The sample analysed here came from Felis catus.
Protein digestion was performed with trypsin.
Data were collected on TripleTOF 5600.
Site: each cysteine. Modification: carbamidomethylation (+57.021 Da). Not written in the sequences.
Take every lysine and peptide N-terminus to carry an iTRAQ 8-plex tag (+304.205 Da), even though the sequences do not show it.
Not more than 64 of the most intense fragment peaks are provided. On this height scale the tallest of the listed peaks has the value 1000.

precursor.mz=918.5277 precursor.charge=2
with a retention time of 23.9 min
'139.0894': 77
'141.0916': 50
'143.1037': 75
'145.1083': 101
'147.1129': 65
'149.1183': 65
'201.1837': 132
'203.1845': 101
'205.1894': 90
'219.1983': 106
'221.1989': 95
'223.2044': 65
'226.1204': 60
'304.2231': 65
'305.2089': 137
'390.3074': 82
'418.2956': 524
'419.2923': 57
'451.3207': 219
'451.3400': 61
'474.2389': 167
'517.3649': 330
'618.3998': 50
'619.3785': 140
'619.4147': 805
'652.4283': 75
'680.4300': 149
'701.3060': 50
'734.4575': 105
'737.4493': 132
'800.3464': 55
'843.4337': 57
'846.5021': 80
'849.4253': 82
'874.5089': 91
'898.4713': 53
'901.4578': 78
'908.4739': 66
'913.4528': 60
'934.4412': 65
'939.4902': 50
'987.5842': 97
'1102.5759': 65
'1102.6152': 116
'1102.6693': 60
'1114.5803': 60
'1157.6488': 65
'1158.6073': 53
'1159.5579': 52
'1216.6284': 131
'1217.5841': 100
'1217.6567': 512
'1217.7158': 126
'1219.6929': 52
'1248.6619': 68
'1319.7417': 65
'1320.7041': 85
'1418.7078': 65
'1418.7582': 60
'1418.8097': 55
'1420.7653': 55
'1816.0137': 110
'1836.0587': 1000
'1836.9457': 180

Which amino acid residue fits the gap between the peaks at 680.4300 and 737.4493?
The gap equals 57.0193 and corresponds to glycine (G), which has a residue mass of 57.0215.

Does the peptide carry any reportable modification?
Nope.

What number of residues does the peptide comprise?
The peptide has 11 residues.

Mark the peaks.
y(1) 451.3207
y(3) 619.4147
y(10) 1418.7582
b(1) 418.2956
b(2) 517.3649
b(3) 680.4300
b(4) 737.4493
b(5) 874.5089
b(6) 987.5842
b(7) 1102.6152
b(8) 1217.6567
a(1) 390.3074
a(3) 652.4283
precursor 1836.0587

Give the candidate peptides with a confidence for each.
IVYGHLDDPAK
Probability: 99%

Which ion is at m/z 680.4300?
m/z 680.4300, ion b(3), the first 3 residues (IVY), charge 1+.

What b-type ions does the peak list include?
b1, b2, b3, b4, b5, b6, b7 and b8.